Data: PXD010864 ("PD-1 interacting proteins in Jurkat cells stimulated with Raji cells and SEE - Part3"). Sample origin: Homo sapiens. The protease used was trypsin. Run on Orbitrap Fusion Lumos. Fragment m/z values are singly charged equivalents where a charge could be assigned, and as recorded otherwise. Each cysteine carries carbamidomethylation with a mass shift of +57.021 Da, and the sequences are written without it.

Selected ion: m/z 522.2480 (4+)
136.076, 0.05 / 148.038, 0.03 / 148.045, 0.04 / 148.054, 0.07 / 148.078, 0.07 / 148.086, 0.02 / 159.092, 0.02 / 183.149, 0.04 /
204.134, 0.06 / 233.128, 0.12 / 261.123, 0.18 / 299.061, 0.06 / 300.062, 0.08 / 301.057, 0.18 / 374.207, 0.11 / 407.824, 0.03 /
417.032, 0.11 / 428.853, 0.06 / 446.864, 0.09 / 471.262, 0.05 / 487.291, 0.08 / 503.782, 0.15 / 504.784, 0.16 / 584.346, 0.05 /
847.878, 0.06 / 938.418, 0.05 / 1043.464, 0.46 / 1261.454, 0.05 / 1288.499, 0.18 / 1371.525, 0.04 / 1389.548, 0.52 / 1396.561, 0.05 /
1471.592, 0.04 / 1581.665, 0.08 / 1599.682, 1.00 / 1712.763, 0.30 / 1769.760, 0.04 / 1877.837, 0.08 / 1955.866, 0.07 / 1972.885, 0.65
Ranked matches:
1. IPYLPITNFNQNWQDGK + a calcium ion in place of two protons (+37.947 Da) (site open) 0.90
Protein: Filamin-B (FLNB, O75369); Residues: 153-169; Species: Homo sapiens
Peak annotations: 1599.682 [y13], 1972.885 [y16], 1389.548 [y11], 1712.763 [y14], 1288.499 [y10], 261.123 [internal PY], 233.128 [internal PY-CO], 374.207 [b3], 1581.665 [y13-H2O], 487.291 [b4], 1955.866 [y16-NH3], 204.134 [y2], 847.878 [y14-H2O++], 471.262 [internal PYLP], 136.076 [imm(Y)], 584.346 [b5], 938.418 [y15++], 183.149 [a2], 1371.525 [y11-H2O], 159.092 [imm(W)]